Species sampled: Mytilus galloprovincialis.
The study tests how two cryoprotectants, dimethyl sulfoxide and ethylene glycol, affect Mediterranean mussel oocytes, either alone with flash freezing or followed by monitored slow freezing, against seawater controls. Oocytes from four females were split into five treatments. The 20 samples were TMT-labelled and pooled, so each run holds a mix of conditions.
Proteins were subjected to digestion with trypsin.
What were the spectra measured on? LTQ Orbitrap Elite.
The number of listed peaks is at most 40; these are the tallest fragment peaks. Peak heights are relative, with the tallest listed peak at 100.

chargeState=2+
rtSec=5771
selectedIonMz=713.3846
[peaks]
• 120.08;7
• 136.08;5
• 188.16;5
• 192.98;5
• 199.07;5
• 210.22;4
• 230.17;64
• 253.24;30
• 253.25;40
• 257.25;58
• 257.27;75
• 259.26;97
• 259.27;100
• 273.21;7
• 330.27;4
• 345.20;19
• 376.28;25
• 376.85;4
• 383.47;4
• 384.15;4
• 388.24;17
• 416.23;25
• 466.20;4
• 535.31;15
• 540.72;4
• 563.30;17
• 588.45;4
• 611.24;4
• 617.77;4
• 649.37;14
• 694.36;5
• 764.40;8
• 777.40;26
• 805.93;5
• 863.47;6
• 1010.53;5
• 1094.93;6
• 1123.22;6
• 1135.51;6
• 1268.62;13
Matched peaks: 376.28: y1, 649.37: y4, 764.40: y5, 863.47: y6, 1010.53: y7, 345.20: b1, 416.23: b2, 563.30: b3, 777.40: b5, 388.24: a2, 535.31: a3, 120.08: immonium F, 230.17: whole tag
Peptide call: [+229.1629]-DAFVDASDK[+229.1629]
Probability correct: 99%
Modifications: a TMT 6/10/11-plex tag on the N-terminus and a TMT 6/10/11-plex tag on K9
Elemental formula: C57[13C]8H102N12[15N]2O21
Calculated monoisotopic mass: 1424.7553 Da
Precursor mass error: -0.5 ppm
Explained intensity: 33%
Backbone bonds with an ion: 6 of 8
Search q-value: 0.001
Protein: Ubiquinone biosynthesis O-methyltransferase, mitochondrial (MGAL_10B026413, A0A8B6CP59)
Measured neutral mass: 1424.755 Da
Stretches of unproven order: A6-D8